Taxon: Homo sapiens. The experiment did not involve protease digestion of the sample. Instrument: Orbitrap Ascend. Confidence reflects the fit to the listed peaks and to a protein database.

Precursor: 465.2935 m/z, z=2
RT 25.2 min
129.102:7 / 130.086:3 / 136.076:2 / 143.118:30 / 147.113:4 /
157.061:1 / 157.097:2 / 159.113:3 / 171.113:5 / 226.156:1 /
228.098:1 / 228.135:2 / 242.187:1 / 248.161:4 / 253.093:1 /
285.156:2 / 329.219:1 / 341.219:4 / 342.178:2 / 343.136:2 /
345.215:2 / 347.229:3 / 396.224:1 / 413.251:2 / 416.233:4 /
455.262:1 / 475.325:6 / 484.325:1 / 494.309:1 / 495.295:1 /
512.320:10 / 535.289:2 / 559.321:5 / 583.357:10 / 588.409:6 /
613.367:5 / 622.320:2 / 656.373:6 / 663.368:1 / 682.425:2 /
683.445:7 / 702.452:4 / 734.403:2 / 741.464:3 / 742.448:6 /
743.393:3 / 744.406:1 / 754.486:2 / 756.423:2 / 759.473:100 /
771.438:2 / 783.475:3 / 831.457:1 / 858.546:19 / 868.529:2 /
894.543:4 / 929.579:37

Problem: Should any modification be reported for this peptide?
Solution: No, there is none to report.

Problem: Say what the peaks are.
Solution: 147.113 (y1 +K), 248.161 (y2 +T), 347.229 (y3 +V), 475.325 (y4 +K), 588.409 (y5 +I), 702.452 (y6 +N), 759.473 (y7 +G), 858.546 (y8 +V), 171.113 (b2 +AV), 228.135 (b3 +G), 342.178 (b4 +N), 455.262 (b5 +I), 583.357 (b6 +K), 682.425 (b7 +V), 783.475 (b8 +T), 129.102 (y1-H2O), 130.086 (y1-NH3), 329.219 (y3-H2O), 741.464 (y7-H2O), 742.448 (y7-NH3), 143.118 (a2), 929.579 (p), 157.097 (internal VG), 242.187 (internal IK), 285.156 (internal GNI), 413.251 (internal GNIK)

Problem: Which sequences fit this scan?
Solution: AVGNIKVTK, probability 99%

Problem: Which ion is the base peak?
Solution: Ion y7 is the peak at m/z 759.473: the last 7 residues (GNIKVTK), charge 1+.